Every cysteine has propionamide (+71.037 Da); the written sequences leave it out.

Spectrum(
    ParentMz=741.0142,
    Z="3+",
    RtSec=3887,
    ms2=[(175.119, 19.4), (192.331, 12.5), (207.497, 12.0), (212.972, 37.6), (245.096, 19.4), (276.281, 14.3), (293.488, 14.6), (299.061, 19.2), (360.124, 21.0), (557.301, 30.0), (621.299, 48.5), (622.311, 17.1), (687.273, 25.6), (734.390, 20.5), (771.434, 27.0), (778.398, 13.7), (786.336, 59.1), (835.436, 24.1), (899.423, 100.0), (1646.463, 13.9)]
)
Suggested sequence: DFTDHAVLPM[Oxidation]DGATLAEVM[Oxidation]R (0.90)
Theoretical neutral mass: 2220.0191 Da; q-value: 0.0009; Source protein: Clustered mitochondria protein homolog (CLUH, A0A3Q1LJJ5); Species: Bos taurus; Precursor neutral mass: 2220.021 Da; Order taken from the database: D1-A6, P9-A13, A16-M19
Assigned peaks: 175.119 [y1] | 245.096 [b2-H2O] | 360.124 [int(PM[Oxidation]D)] | 557.301 [y5-CH4SO] | 621.299 [y5] | 687.273 [b6] | 734.390 [y6] | 771.434 [y7-CH4SO] | 786.336 [b7] | 835.436 [y7] | 899.423 [b8]

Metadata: Species of origin: Bos taurus. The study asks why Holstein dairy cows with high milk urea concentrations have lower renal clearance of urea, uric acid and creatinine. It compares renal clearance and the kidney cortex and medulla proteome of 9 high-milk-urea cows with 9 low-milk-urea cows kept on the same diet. Experimental condition: strain: German Holstein; material: kidney cortex and medulla; medium: total mixed ration, 15% crude protein. Proteolysis was carried out with trypsin. The instrument was Q Exactive HF.